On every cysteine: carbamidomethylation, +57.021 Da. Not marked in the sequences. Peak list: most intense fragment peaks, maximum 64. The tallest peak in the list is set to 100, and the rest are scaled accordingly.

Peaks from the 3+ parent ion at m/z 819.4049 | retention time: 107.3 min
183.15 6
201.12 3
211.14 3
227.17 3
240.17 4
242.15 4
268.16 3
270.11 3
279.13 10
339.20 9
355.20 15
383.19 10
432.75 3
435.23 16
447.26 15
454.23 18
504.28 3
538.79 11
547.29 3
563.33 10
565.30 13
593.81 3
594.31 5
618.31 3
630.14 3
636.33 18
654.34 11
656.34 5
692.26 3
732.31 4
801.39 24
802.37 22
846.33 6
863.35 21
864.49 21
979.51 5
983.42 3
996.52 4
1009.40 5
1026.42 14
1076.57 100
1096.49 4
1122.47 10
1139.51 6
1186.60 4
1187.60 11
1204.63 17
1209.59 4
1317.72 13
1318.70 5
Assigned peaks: int(SI) 201.12, int(LI) 227.17, int(IQ) 242.15, int(IQP) 339.20, y_7^2+ 432.75, y_3 435.23, int(IQPD) 454.23, y_9^2+ 538.79, y_4 563.33, y_10-18^2+ 593.81, y_10-17^2+ 594.31, b_7 732.31, b_8-17 846.33, b_8 863.35, y_7 864.49, y_8 979.51, b_9-17 1009.40, b_9 1026.42, y_9 1076.57, b_10-17 1122.47, b_10 1139.51, y_10-17 1187.60, y_10 1204.63, y_11 1317.72
Plausible peptides:
#1 (carb)-KGGETSEMYLIQPDTSIKPYR (confidence 85%)
#2 anything else (confidence 15%)
Formula: C107H170N28O36S; Precursor mass error: -5.1 ppm; Intensity explained: 61%; Residues whose order the peaks leave open: K1-E7, T15-I17, P19-R21

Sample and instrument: Proteins were proteolysed with trypsin. The mass spectrometer used for acquisition was Q Exactive Plus.